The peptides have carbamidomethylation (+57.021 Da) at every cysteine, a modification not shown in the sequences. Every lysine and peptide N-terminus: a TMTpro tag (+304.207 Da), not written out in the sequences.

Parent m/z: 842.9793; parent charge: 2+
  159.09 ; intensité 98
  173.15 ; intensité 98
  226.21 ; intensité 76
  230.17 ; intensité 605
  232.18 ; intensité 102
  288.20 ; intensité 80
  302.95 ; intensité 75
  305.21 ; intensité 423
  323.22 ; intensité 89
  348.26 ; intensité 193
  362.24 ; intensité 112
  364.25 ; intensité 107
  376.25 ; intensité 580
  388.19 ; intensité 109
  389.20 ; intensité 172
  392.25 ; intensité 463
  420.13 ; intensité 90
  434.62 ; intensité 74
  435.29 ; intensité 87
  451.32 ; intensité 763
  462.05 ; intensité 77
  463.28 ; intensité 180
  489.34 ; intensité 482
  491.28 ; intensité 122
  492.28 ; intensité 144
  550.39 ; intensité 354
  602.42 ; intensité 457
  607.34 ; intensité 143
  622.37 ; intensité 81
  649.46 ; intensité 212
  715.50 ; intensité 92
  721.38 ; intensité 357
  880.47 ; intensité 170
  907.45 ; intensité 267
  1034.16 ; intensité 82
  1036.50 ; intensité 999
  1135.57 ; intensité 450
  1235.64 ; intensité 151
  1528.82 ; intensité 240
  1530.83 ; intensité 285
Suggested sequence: SAGSGGWEVVK
Match probability: 0.99
Molecular formula: C63[13C]14H123N15[15N]4O22
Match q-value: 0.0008
Protein: Transmembrane protein 214 (Tmem214, Q8BM55)
Order not shown by the fragments: G3-S4
Fragment annotation:
y1: 451.32
y2: 550.39
y3: 649.46
b1: 392.25
b2: 463.28
b4: 607.34
b6: 721.38
b7: 907.45
b8: 1036.50
b9: 1135.57
a1: 364.25
a2: 435.29
imm. W: 159.09
intact tag: 305.21

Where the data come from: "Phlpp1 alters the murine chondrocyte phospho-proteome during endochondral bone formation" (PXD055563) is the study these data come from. Sample organism: Mus musculus. Sample details: material: chondrocytes; extract: total protein (unenriched); fraction: 07. The digesting enzyme was trypsin. Which instrument? Orbitrap Fusion Lumos.